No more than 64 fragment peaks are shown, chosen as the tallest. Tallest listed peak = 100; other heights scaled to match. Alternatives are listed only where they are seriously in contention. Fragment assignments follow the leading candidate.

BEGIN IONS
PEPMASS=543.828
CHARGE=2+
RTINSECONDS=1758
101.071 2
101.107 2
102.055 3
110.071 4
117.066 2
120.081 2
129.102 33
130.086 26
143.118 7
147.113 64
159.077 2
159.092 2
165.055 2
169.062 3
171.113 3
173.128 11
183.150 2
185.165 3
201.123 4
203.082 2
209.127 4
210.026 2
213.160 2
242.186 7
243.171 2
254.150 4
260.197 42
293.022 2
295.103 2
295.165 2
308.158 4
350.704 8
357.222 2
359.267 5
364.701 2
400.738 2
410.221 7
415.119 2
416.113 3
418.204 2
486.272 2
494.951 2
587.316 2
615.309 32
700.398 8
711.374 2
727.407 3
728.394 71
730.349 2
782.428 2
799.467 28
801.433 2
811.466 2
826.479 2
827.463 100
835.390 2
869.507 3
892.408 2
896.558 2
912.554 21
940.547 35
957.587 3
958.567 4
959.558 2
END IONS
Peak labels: 827.463 b7, 728.394 b6, 147.113 y1, 260.197 y2, 940.547 b8, 129.102 y1-H2O, 615.309 b5, 799.467 a7, 130.086 y1-NH3, 912.554 a8, 173.128 a2, 700.398 a6, 242.186 y2-H2O, 359.267 y3, 308.158 b5(2+), 201.123 b2, 185.165 int. IV-CO, 869.507 y7-NH3, 102.055 immonium E, 364.701 b6(2+), 101.107 immonium K, 587.316 a5, 357.222 b3, 711.374 b6-NH3, 486.272 b4, 243.171 y2-NH3, 213.160 int. IV
ID: SIREEIVLK [0.99]
Species: Homo sapiens | Measured neutral mass: 1085.641 Da

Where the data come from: The sample is from Homo sapiens. Recorded for this sample: strain: HEK293; material: immunoprecipitated FLAG-DVL3 gel band from cells; genotype: FLAG-DVL3 overexpression; extract: in-gel trypsin/chymotrypsin digest, unenriched; method: nanoLC-MS/MS DDA HCD, 65 min gradient. enzyme=trypsin. Fragmentation by HCD.